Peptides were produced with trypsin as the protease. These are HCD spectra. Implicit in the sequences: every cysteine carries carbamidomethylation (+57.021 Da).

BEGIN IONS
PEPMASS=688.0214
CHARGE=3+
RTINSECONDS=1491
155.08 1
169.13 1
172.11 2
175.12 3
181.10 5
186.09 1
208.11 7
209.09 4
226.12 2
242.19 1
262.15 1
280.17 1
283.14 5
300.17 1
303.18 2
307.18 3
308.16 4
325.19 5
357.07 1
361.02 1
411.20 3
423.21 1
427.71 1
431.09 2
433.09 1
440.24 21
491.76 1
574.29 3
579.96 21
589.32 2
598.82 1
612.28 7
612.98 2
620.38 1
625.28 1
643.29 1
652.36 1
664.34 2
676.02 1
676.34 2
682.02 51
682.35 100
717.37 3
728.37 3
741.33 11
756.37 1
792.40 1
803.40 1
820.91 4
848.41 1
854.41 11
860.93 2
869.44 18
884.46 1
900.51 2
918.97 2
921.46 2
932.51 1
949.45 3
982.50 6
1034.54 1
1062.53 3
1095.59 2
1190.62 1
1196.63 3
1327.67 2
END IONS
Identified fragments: 175.12 y1 +R, 303.18 y3 +GA, 440.24 y4 +H, 612.28 y6 +GD, 741.33 y7 +E, 854.41 y8 +I, 427.71 y8^2+, 982.50 y9 +K, 491.76 y9^2+, 1095.59 y10 +L, 1196.63 y11 +T, 598.82 y11^2+, 1327.67 y12 +M, 664.34 y12^2+, 728.37 y13^2+ +Q, 792.40 y14^2+ +Q, 820.91 y15^2+ +G, 869.44 y16^2+ +P, 579.96 y16^3+, 918.97 y17^2+ +V, 612.98 y17^3+, 226.12 b2 +QP, 325.19 b3 +V, 423.21 y4-NH3, 860.93 y16-NH3^2+, 208.11 b2-H2O, 209.09 b2-NH3, 307.18 b3-H2O, 308.16 b3-NH3, 717.37 b7-H2O, 848.41 b8-H2O, 949.45 b9-H2O, 1062.53 b10-H2O, 1190.62 b11-H2O, 652.36 b12-H2O^2+, 803.40 b15-NH3^2+, 682.02 parent-H2O^3+, 682.35 parent-NH3^3+, 155.08 int PG, 186.09 int GQ, 242.19 int LK, 283.14 int PGQ, 411.20 int PGQQ, 643.29 int PGQQMT
Likeliest peptide: QPVPGQQMTLKIEGDHGAR
Estimated confidence: 0.99
Molecular formula: C87H144N28O28S
Theoretical neutral mass: 2061.0426 Da
Mass error: -0.1 ppm
Matched intensity: 90%
Bonds covered: 15 of 18
Neutral mass: 2061.042 Da
Residues the ladder does not order: Q1-P2, G14-D15, G17-A18